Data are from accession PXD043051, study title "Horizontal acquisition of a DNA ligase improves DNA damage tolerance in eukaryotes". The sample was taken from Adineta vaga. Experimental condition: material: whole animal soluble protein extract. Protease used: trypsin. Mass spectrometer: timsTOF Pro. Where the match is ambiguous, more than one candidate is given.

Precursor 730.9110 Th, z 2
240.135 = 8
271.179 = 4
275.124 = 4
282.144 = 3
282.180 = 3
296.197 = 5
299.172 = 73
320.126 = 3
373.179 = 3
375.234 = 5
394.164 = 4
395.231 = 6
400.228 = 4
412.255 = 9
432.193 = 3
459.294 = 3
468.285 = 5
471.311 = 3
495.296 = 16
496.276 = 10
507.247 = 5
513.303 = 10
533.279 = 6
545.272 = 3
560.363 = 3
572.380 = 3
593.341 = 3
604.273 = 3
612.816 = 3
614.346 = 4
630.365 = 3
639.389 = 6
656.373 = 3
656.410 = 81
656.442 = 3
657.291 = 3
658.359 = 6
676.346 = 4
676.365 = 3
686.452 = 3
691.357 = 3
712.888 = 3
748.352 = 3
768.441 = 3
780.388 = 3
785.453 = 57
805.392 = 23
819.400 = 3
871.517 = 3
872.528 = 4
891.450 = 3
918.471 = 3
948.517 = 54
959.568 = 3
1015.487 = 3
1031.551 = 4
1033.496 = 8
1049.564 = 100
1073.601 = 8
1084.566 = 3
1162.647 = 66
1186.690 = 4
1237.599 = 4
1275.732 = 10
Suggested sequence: NAILTYEPLALSR [confident, 99%]
Modifications: none | Chemical formula: C66H109N17O20 | Monoisotopic mass: 1459.8035 Da | Error: +2.7 ppm | Explained intensity: 76% | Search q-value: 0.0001 | Neutral mass: 1459.807 Da | Residues the ladder does not order: N1-A2, P8-A10, L11-R13
Marked peaks: {"y3": 375.234, "y6": 656.410, "y7": 785.453, "y8": 948.517, "y9": 1049.564, "y10": 1162.647, "y11": 1275.732, "b3": 299.172, "b4": 412.255, "b5": 513.303, "b6": 676.365, "y6-NH3": 639.389, "y9-H2O": 1031.551, "b3-NH3": 282.144, "b4-NH3": 395.231, "b5-H2O": 495.296, "b5-NH3": 496.276, "b6-H2O": 658.359, "a3": 271.179, "PLA internal": 282.180, "TYE internal": 394.164, "LTYE internal": 507.247}